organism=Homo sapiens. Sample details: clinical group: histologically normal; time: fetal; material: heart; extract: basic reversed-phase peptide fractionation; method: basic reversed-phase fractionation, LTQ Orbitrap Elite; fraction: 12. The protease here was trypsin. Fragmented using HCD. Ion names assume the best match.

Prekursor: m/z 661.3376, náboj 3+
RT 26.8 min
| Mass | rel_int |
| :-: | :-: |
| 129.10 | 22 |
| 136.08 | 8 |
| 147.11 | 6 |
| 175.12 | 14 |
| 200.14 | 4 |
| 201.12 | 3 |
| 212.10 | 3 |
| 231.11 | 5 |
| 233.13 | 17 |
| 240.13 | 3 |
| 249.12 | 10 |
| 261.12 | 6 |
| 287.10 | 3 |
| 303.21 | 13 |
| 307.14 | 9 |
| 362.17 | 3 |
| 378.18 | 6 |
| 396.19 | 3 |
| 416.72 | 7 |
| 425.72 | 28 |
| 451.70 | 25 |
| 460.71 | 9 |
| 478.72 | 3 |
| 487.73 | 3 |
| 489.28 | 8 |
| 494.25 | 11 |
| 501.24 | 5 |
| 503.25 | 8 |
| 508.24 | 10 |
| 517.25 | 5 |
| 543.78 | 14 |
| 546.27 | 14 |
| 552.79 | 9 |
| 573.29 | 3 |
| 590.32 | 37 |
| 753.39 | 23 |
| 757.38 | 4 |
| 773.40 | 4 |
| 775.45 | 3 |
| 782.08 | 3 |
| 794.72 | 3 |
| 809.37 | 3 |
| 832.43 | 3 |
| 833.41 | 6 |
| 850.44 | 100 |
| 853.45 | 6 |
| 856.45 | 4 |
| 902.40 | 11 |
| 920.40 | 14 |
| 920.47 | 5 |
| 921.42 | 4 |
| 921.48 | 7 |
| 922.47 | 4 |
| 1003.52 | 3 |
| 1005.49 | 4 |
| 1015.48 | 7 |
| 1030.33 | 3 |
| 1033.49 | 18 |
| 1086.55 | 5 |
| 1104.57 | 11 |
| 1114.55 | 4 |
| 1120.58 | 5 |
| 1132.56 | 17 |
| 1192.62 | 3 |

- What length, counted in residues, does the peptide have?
  It has 16 residues.

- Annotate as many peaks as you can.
  175.12 is y1+ | 303.21 is y2+ | 489.28 is y4+ | 590.32 is y5+ | 753.39 is y6+ | 850.44 is y7+ | 425.72 is y7++ | 853.45 is y14++ | 460.71 is b7++ | 1033.49 is b8+ | 517.25 is b8++ | 1132.56 is b9+ | 573.29 is y5-NH3+ | 832.43 is y7-H2O+ | 833.41 is y7-NH3+ | 416.72 is y7-H2O++ | 902.40 is b7-H2O+ | 451.70 is b7-H2O++ | 1015.48 is b8-H2O+ | 508.24 is b8-H2O++ | 1114.55 is b9-H2O+ | 249.12 is a2+ | 1005.49 is a8+ | 1104.57 is a9+ | 233.13 is internal-PY-CO | 261.12 is internal-PY | 362.17 is internal-PYT | 136.08 is imm. Y

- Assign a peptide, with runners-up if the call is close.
  - EFKDREDLVPYTGEKR, secure